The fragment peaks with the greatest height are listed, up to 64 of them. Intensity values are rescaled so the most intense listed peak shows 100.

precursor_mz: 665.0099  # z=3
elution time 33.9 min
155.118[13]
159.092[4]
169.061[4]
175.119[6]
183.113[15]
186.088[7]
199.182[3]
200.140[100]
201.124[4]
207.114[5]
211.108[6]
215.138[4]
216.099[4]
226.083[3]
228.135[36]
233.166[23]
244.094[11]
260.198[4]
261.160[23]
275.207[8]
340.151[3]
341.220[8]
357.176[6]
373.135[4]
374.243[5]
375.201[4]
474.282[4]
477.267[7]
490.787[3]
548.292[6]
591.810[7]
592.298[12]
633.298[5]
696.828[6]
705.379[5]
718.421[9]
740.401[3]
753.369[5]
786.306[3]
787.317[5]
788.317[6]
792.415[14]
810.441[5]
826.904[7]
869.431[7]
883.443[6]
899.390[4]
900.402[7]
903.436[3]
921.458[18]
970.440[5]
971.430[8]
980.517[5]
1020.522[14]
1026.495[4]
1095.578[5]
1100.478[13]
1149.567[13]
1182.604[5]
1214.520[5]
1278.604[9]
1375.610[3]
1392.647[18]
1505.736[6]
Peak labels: 183.113 -> internal SI-H2O, 200.140 -> a2, 201.124 -> internal SI, 211.108 -> b2-NH3, 216.099 -> internal NE-CO, 226.083 -> internal NE-H2O, 228.135 -> b2, 233.166 -> internal LF-CO, 244.094 -> internal NE, 261.160 -> internal LF, 275.207 -> y2, 341.220 -> b3, 357.176 -> internal INE, 373.135 -> internal NEE, 374.243 -> internal ILF, 375.201 -> internal FIN, 477.267 -> y4, 592.298 -> y5, 696.828 -> y12²⁺, 705.379 -> y6, 753.369 -> y13²⁺, 792.415 -> y7, 826.904 -> y14²⁺, 883.443 -> y15²⁺, 903.436 -> y8-H2O, 921.458 -> y8, 1020.522 -> y9, 1149.567 -> y10, 1278.604 -> y11, 1375.610 -> y12-NH3, 1392.647 -> y12, 1505.736 -> y13
ID: NILFINEEVESIDSDKK
ID confidence: 0.99
Modified residues: none
Elemental formula: C87H141N21O32
Calculated mass: 1992.0052 Da
Precursor mass error: +1.4 ppm
Intensity explained: 70%
Bonds covered: 13 of 16
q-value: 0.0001
Order not shown by the fragments: N1-I2, S14-D15

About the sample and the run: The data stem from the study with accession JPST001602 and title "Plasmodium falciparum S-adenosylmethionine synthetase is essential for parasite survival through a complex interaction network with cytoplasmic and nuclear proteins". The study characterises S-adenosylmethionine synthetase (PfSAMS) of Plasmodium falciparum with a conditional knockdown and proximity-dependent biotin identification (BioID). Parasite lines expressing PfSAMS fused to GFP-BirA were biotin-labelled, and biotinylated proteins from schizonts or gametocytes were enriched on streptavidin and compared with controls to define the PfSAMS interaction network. Experimental condition: organism: Plasmodium falciparum; strain: NF54; extract: streptavidin pull-down of biotinylated proteins; method: nanoLC-MS/MS Orbitrap Exploris 480 DDA positive mode. Protease used: trypsin. The spectra were recorded with HCD fragmentation.